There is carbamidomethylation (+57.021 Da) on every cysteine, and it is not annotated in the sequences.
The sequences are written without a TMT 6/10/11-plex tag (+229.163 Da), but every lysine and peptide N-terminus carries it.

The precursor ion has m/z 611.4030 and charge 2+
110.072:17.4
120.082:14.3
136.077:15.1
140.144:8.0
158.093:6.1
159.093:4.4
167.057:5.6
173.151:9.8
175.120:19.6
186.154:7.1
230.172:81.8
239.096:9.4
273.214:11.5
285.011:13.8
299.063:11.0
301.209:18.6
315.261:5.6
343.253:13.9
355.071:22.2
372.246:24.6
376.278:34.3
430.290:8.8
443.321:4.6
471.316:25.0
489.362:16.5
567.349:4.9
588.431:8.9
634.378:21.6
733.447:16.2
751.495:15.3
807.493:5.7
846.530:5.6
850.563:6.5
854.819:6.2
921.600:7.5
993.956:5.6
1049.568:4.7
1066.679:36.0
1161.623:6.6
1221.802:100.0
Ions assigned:
| m/z | ion |
|---|---|
| 376.278 | y1+ +K |
| 489.362 | y2+ +L |
| 588.431 | y3+ +V |
| 751.495 | y4+ +Y |
| 850.563 | y5+ +V |
| 921.600 | y6+ +A |
| 301.209 | b1+ +A |
| 372.246 | b2+ +A |
| 471.316 | b3+ +V |
| 634.378 | b4+ +Y |
| 733.447 | b5+ +V |
| 846.530 | b6+ +L |
| 273.214 | a1+ |
| 443.321 | a3+ |
| 1221.802 | prec+ |
| 136.077 | immonium Y |
| 230.172 | intact tag |
Likeliest peptide: AAVYVLK 99%
PTMs: only the fixed ones | Formula: C53[13C]8H102N10[15N]2O13 | Monoisotopic mass: 1220.7898 Da | Mass error: +1.3 ppm | Source protein: Replication-associated recombination protein A (H16_A0763, Q0KDL0) | Taxon: Cupriavidus necator | Residues the ladder does not order: none

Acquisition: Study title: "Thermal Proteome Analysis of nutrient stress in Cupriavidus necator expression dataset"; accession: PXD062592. Sampled organism(s): Cupriavidus necator H16. Sample conditions: strain: H16; material: cells. Digest: trypsin. Acquisition was done on Q Exactive. The software merged each recognised isotope cluster into one peak at charge 1.